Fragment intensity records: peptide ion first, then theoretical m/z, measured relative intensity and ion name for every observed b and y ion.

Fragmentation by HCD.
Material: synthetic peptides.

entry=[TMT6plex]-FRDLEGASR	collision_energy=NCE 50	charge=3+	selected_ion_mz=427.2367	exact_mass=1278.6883
| m/z | RA | Ion |
| ---: | ---: | ---: |
| 175.1190 | 100 | y1 |
| 262.1510 | 14 | y2 |
| 267.1735 | 7 | b2^2 |
| 324.6870 | 19 | b3^2 |
| 333.1881 | 5 | y3 |
| 374.1852 | 1 | y7^2 |
| 377.2386 | 22 | b1 |
| 381.2290 | 2 | b4^2 |
| 390.2096 | 31 | y4 |
| 445.7503 | 4 | b5^2 |
| 519.2521 | 11 | y5 |
| 533.3397 | 2 | b2 |
| 632.3362 | 22 | y6 |
| 648.3667 | 2 | b3 |
| 747.3632 | 3 | y7 |

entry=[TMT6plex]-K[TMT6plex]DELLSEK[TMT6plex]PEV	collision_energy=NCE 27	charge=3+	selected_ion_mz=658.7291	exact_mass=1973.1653
| m/z | RA | Ion |
| ---: | ---: | ---: |
| 344.1816 | 50 | y3 |
| 351.7312 | 100 | b2^2 |
| 416.2525 | 50 | b3^2 |
| 472.7945 | 50 | b4^2 |
| 529.3365 | 67 | b5^2 |
| 572.8525 | 17 | b6^2 |
| 637.3738 | 83 | b7^2 |
| 701.4395 | 17 | y4 |
| 816.0028 | 33 | b8^2 |
| 917.5141 | 17 | y6 |

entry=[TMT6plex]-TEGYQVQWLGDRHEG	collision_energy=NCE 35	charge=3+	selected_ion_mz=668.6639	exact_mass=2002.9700
| m/z | RA | Ion |
| ---: | ---: | ---: |
| 249.6246 | 1 | y4^2 |
| 331.2179 | 4 | b1 |
| 335.6488 | 2 | y6^2 |
| 342.1408 | 8 | y3 |
| 392.1908 | 5 | y7^2 |
| 460.2605 | 11 | b2 |
| 485.2305 | 3 | y8^2 |
| 498.2419 | 20 | y4 |
| 517.2819 | 58 | b3 |
| 549.2598 | 1 | y9^2 |
| 613.2689 | 5 | y5 |
| 670.2903 | 63 | y6 |
| 680.3453 | 73 | b4 |
| 783.3744 | 54 | y7 |
| 808.4039 | 100 | b5 |
| 831.9255 | 5 | b12^2 |
| 900.4550 | 1 | b13^2 |
| 907.4723 | 36 | b6 |
| 969.4537 | 63 | y8 |
| 1035.5309 | 35 | b7 |
| 1097.5123 | 27 | y9 |
| 1196.5807 | 9 | y10 |
| 1221.6101 | 2 | b8 |

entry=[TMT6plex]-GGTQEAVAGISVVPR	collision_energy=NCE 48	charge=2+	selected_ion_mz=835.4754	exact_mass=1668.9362
| m/z | RA | Ion |
| ---: | ---: | ---: |
| 175.1190 | 57 | y1 |
| 272.1717 | 69 | y2 |
| 287.1917 | 23 | b1 |
| 344.2131 | 22 | b2 |
| 371.2401 | 12 | y3 |
| 445.2608 | 30 | b3 |
| 470.3085 | 9 | y4 |
| 557.3406 | 9 | y5 |
| 573.3194 | 48 | b4 |
| 670.4246 | 2 | y6 |
| 702.3620 | 90 | b5 |
| 727.4461 | 7 | y7 |
| 773.3991 | 100 | b6 |
| 798.4832 | 9 | y8 |
| 872.4675 | 33 | b7 |
| 897.5516 | 5 | y9 |
| 943.5046 | 18 | b8 |
| 968.5887 | 12 | y10 |
| 1000.5261 | 29 | b9 |
| 1097.6313 | 4 | y11 |
| 1113.6101 | 4 | b10 |
| 1200.6422 | 3 | b11 |
| 1225.6899 | 2 | y12 |

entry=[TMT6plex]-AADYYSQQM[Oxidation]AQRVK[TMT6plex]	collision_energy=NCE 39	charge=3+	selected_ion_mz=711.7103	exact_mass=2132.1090
| m/z | RA | Ion |
| ---: | ---: | ---: |
| 301.2073 | 37 | b1 |
| 372.2444 | 22 | b2 |
| 376.2757 | 56 | y1 |
| 380.2556 | 7 | y4^2 |
| 415.7741 | 22 | y5^2 |
| 475.3441 | 37 | y2 |
| 487.2714 | 100 | b3 |
| 650.3347 | 48 | b4 |
| 813.3980 | 30 | b5 |
| 823.9297 | 4 | y11^2 |
| 830.5410 | 4 | y5 |
| 900.4301 | 15 | b6 |
| 1028.4886 | 11 | b7 |
| 1156.5472 | 4 | b8 |

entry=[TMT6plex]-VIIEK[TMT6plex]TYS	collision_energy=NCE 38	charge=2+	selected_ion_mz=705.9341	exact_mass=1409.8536
| m/z | RA | Ion |
| ---: | ---: | ---: |
| 329.2386 | 100 | b1 |
| 442.3227 | 65 | b2 |
| 521.3572 | 26 | b5^2 |
| 555.4067 | 34 | b3 |
| 571.8811 | 32 | b6^2 |
| 653.4128 | 29 | b7^2 |
| 684.4493 | 42 | b4 |
| 727.4188 | 27 | y4 |
| 856.4614 | 29 | y5 |
| 969.5454 | 30 | y6 |
| 1082.6295 | 44 | y7 |

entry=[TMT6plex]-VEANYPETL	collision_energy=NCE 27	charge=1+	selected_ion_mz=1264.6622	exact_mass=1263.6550
| m/z | RA | Ion |
| ---: | ---: | ---: |
| 329.2386 | 7 | b1 |
| 458.2812 | 15 | b2 |
| 459.2449 | 9 | y4 |
| 529.3184 | 14 | b3 |
| 622.3083 | 4 | y5 |
| 643.3613 | 41 | b4 |
| 806.4246 | 100 | b5 |
| 903.4774 | 3 | b6 |
| 936.4309 | 2 | y8 |
| 1032.5199 | 12 | b7 |
| 1133.5676 | 12 | b8 |

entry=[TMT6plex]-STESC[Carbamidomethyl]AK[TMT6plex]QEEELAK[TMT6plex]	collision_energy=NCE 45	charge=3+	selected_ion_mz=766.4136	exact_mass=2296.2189
| m/z | RA | Ion |
| ---: | ---: | ---: |
| 317.2022 | 62 | b1 |
| 376.2757 | 100 | y1 |
| 418.2499 | 34 | b2 |
| 447.3128 | 78 | y2 |
| 547.2925 | 75 | b3 |
| 560.3969 | 50 | y3 |
| 611.8287 | 23 | b7^2 |
| 634.3245 | 43 | b4 |
| 675.8580 | 19 | b8^2 |
| 689.4395 | 30 | y4 |
| 740.3793 | 24 | b9^2 |
| 794.3552 | 67 | b5 |
| 804.9006 | 31 | b10^2 |
| 818.4821 | 34 | y5 |
| 832.4581 | 3 | y10^2 |
| 865.3923 | 42 | b6 |
| 869.4219 | 26 | b11^2 |
| 875.9741 | 5 | y11^2 |
| 925.9639 | 6 | b12^2 |
| 947.5247 | 24 | y6 |
| 961.4825 | 4 | b13^2 |
| 1075.5833 | 16 | y7 |
| 1350.7087 | 4 | b8 |

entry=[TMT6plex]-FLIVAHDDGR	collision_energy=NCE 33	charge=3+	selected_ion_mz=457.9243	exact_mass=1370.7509
| m/z | RA | Ion |
| ---: | ---: | ---: |
| 175.1190 | 11 | y1 |
| 232.1404 | 56 | y2 |
| 300.1302 | 63 | y5^2 |
| 335.6488 | 17 | y6^2 |
| 347.1674 | 35 | y3 |
| 377.2386 | 29 | b1 |
| 462.1943 | 52 | y4 |
| 490.3227 | 92 | b2 |
| 599.2532 | 42 | y5 |
| 603.4067 | 100 | b3 |
| 670.2903 | 48 | y6 |
| 702.4752 | 41 | b4 |
| 769.3588 | 19 | y7 |
| 773.5123 | 20 | b5 |
| 882.4428 | 4 | y8 |

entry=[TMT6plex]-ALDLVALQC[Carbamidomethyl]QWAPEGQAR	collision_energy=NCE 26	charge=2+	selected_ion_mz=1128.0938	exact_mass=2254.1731
| m/z | RA | Ion |
| ---: | ---: | ---: |
| 175.1190 | 15 | y1 |
| 246.1561 | 8 | y2 |
| 301.2073 | 20 | b1 |
| 374.2146 | 3 | y3 |
| 414.2914 | 24 | b2 |
| 431.2361 | 36 | y4 |
| 529.3184 | 100 | b3 |
| 642.4024 | 37 | b4 |
| 657.3315 | 98 | y6 |
| 728.3686 | 38 | y7 |
| 741.4708 | 68 | b5 |
| 812.5079 | 44 | b6 |
| 914.4479 | 16 | y8 |
| 925.5920 | 36 | b7 |
| 1042.5065 | 7 | y9 |
| 1053.6505 | 21 | b8 |
| 1202.5371 | 18 | y10 |
| 1213.6812 | 7 | b9 |
| 1330.5957 | 14 | y11 |
| 1341.7397 | 10 | b10 |
| 1443.6798 | 12 | y12 |
| 1514.7169 | 17 | y13 |
| 1527.8191 | 8 | b11 |
| 1598.8562 | 14 | b12 |
| 1726.8694 | 8 | y15 |

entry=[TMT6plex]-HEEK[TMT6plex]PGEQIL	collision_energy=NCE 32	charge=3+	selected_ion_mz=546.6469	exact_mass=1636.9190
| m/z | RA | Ion |
| ---: | ---: | ---: |
| 132.1019 | 7 | y1 |
| 245.1860 | 7 | y2 |
| 313.1608 | 3 | b3^2 |
| 367.2291 | 3 | b1 |
| 491.7897 | 73 | b4^2 |
| 496.2717 | 2 | b2 |
| 540.3161 | 1 | b5^2 |
| 568.8268 | 5 | b6^2 |
| 625.3143 | 2 | b3 |
| 633.3481 | 46 | b7^2 |
| 656.3614 | 4 | y6 |
| 697.3774 | 100 | b8^2 |
| 753.9195 | 13 | b9^2 |